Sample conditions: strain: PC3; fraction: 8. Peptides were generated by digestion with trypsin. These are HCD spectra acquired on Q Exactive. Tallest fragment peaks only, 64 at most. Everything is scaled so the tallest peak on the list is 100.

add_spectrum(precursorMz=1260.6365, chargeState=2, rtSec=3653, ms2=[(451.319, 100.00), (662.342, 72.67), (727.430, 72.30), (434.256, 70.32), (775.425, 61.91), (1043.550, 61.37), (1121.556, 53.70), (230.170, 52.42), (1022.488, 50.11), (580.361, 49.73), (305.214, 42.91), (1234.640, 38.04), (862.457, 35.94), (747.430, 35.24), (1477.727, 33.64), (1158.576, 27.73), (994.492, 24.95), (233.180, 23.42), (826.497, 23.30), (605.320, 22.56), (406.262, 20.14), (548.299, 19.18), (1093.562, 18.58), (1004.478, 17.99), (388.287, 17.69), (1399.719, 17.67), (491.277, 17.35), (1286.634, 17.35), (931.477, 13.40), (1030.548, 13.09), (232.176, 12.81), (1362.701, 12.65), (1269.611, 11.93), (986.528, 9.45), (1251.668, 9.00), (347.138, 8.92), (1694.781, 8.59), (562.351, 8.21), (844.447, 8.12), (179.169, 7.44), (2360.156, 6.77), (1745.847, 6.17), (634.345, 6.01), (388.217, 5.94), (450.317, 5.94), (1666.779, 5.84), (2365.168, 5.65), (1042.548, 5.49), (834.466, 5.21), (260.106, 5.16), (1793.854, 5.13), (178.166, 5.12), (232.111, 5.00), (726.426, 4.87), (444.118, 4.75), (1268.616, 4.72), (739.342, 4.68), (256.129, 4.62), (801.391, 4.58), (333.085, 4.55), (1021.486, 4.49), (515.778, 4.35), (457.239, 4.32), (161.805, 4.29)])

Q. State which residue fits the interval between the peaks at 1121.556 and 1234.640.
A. Measured gap 113.084 versus residue mass 113.084: a match to leucine or isoleucine (L/I).

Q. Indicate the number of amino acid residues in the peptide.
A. Its length is 18 residues.

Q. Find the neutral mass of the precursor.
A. Evaluating 2 × (m/z − 1.00728) gives 2519.258 Da.

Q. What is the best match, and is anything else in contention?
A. (tmtpro)-EGGGGISC(cam)VLQDGC(cam)VFEK(tmtpro) (0.99)

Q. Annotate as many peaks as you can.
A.
ion	m/z
y1	451.32
y2	580.36
y3	727.43
y4	826.50
y5	986.53
y6	1043.55
y7	1158.58
y8	1286.63
y9	1399.72
y12	1745.85
b1	434.26
b2	491.28
b3	548.30
b4	605.32
b5	662.34
b6	775.43
b7	862.46
b8	1022.49
b9	1121.56
b10	1234.64
b11	1362.70
b12	1477.73
b14	1694.78
b15	1793.85
y2-H2O	562.35
y8-H2O	1268.62
y8-NH3	1269.61
b7-H2O	844.45
b8-H2O	1004.48
a1	406.26
a5	634.35
a6	747.43
a7	834.47
a8	994.49
a9	1093.56
a14	1666.78
int(C(cam)V-CO)	232.11
int(C(cam)V)	260.11
int(DGC(cam))	333.09
int(SC(cam)V)	347.14
tag ion	305.21

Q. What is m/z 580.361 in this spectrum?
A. The annotation at m/z 580.361 is y2, which stands for the last 2 residues (EK), charge 1+.

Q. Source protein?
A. Oxygen-dependent coproporphyrinogen-III oxidase, mitochondrial (CPOX, P36551), residues 185 to 202.